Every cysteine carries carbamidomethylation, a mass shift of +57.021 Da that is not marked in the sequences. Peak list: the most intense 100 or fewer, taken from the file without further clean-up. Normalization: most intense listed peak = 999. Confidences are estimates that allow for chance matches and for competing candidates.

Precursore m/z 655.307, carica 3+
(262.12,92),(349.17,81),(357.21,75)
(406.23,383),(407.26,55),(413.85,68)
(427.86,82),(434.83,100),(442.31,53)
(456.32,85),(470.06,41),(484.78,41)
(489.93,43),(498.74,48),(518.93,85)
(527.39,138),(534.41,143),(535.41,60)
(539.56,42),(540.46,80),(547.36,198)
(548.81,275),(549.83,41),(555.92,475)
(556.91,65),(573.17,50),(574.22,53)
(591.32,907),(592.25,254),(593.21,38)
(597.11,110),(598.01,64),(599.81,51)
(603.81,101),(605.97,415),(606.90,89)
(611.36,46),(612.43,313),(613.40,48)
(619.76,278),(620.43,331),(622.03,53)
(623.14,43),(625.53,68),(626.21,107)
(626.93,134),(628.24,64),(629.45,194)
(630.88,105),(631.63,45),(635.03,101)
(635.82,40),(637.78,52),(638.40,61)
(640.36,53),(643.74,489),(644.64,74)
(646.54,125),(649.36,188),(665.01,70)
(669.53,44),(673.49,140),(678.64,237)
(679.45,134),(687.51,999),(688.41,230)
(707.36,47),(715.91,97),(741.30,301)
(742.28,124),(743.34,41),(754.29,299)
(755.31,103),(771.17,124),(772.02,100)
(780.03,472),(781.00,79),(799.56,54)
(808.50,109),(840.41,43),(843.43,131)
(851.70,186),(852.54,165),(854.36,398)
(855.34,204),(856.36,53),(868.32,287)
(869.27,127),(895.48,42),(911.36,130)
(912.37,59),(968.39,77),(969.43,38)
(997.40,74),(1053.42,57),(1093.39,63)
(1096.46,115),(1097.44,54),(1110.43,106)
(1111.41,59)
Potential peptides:
#1 DNHGGFIIGGQNYGQGSSR	firm, 99%
Calculated monoisotopic mass: 1962.8933 Da; Bond coverage: 13 of 18; Observed mass: 1962.899 Da
What each peak is: 687.51 is b13(2+); 591.32 is y6; 555.92 is y11(2+); 780.03 is b15(2+); 605.97 is b12(2+); 854.36 is b8; 406.23 is y4; 612.43 is y12(2+); 741.30 is b7; 754.29 is y7; 868.32 is y8; 548.81 is b11(2+); 592.25 is y6 isotope; 855.34 is b8 isotope; 649.36 is prec-H2O(3+); 851.70 is b17(2+); 527.39 is y10(2+); 911.36 is b9; 869.27 is y8 isotope; 1096.46 is b11; 808.50 is b16(2+); 1110.43 is y11; 755.31 is y7 isotope; 434.83 is y8(2+); 715.91 is b14(2+); 262.12 is y2; 456.32 is b9(2+); 427.86 is b8(2+); 349.17 is y3; 968.39 is b10; 628.24 is b6; 912.37 is b9 isotope; 1111.41 is y11 isotope; 1053.42 is y10; 407.26 is y4 isotope; 1097.44 is b11 isotope; 574.22 is y6-NH3; 498.74 is y9(2+); 895.48 is b18(2+); 484.78 is b10(2+); 969.43 is b10 isotope

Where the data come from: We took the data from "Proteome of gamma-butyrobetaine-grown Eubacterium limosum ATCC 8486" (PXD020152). Taxonomy: Eubacterium limosum. The sample: strain: ATCC 8486; genome: CP019962.1; material: cells; treatment: gamma-butyrobetaine as growth substrate; dose: 50 mM; medium: defined anaerobic low salt medium. Proteolytic enzyme: trypsin. The experiment used Orbitrap Fusion as its mass spectrometer. Fragment m/z values are accurate only to about 0.5.